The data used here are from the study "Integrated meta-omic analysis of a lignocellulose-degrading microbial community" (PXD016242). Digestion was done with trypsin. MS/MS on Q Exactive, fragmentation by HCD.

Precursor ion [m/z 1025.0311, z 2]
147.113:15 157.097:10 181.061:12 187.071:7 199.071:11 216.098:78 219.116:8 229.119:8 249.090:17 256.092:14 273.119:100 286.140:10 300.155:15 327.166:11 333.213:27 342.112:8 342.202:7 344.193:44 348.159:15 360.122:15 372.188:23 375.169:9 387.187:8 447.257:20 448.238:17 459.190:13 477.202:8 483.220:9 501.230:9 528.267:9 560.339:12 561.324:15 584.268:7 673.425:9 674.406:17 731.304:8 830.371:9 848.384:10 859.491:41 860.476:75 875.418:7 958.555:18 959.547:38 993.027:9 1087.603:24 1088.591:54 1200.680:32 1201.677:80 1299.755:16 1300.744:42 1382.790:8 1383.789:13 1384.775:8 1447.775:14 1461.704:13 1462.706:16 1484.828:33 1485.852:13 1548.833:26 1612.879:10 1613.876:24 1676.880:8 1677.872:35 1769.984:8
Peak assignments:
147.113 → y1
333.213 → y3
448.238 → y4
561.324 → y5
674.406 → y6
860.476 → y8
959.547 → y9
1088.591 → y10
1201.677 → y11
1300.744 → y12
1447.775 → y13
1548.833 → y14
1677.872 → y15
216.098 → b2
273.119 → b3
372.188 → b4
501.230 → b5
848.384 → b8
1484.828 → y14-CH4SO
1613.876 → y15-CH4SO
199.071 → b2-NH3
256.092 → b3-NH3
483.220 → b5-H2O
584.268 → b6-H2O
731.304 → b7-H2O
830.371 → b8-H2O
344.193 → a4
993.027 → prec-CH4SO²⁺
157.097 → int. GV
187.071 → int. GE
229.119 → int. VE
249.090 → int. TM[Oxidation]
286.140 → int. GVE
300.155 → int. GEL
342.202 → int. VLE
348.159 → int. TM[Oxidation]V
387.187 → int. GVET
477.202 → int. VETM[Oxidation]
Best candidate: SQGVETM[Oxidation]VLEVGELLN[Deamidated]SVK
Chance of being right: 0.85
Alternatives: none close
Mass error: +6.3 ppm
Matched intensity: 72%
Protein's organism: Acetivibrio thermocellus
Stretches of unproven order: S1-Q2, G12-E13, S17-V18